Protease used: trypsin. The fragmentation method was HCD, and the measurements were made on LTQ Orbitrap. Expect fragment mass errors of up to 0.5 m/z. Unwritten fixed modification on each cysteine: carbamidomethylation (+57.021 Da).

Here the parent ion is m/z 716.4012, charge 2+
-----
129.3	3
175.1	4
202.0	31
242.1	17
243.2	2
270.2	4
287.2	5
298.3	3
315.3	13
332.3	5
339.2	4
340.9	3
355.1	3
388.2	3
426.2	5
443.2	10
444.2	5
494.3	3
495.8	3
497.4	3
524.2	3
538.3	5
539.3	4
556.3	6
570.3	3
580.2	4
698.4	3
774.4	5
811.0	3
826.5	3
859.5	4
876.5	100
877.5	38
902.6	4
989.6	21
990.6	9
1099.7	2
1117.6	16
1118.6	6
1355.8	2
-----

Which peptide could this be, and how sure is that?
1. SNIQIPLQYLSR - firm

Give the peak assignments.
175.1: y1
202.0: b2
287.2: a3
298.3: b3-NH3
315.3: b3
426.2: b4-NH3
443.2: b4
556.3: b5
859.5: y7-NH3
876.5: y7
877.5: y7 isotope
989.6: y8
990.6: y8 isotope
1099.7: y9-H2O
1117.6: y9
1118.6: y9 isotope

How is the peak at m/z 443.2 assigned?
At m/z 443.2: b4, corresponding to the first 4 residues (SNIQ), charge 1+.

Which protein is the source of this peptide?
NPC intracellular cholesterol transporter 1 isoform X1 (npc1, A0A2R8Q2J0), residues 90 to 101.